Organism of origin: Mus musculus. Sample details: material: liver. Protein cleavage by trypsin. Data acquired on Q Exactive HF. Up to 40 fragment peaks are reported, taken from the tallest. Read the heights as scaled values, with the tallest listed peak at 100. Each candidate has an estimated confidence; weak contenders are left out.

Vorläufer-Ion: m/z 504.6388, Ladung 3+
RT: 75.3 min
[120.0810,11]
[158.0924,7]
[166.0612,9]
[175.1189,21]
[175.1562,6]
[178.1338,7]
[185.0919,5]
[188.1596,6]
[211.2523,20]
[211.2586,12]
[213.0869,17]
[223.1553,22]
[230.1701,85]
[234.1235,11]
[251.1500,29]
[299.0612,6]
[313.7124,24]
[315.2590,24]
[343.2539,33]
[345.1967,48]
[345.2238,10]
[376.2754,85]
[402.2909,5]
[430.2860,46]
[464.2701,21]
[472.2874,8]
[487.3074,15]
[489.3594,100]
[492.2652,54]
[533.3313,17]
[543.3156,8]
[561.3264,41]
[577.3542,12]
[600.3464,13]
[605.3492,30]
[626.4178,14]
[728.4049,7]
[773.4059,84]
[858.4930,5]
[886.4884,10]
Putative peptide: (tmt)-ISMPDLHLK(tmt) (99%)
Mods: a TMT 6/10/11-plex tag on the N-terminus and a TMT 6/10/11-plex tag on K9; Calculated monoisotopic mass: 1510.8947 Da; Share of listed intensity explained: 66%; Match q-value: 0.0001; Source protein: AHNAK nucleoprotein (Ahnak, E9Q616); Precursor neutral mass: 1510.895 Da
Peak annotations:
376.2754: y1
489.3594: y2
626.4178: y3
313.7124: y3^2+
343.2539: b1
430.2860: b2
561.3264: b3
773.4059: b5
886.4884: b6
543.3156: b3-H2O
315.2590: a1
402.2909: a2
533.3313: a3
858.4930: a6
185.0919: int PD-CO
213.0869: int PD
223.1553: int LH-CO
251.1500: int LH
230.1701: tag ion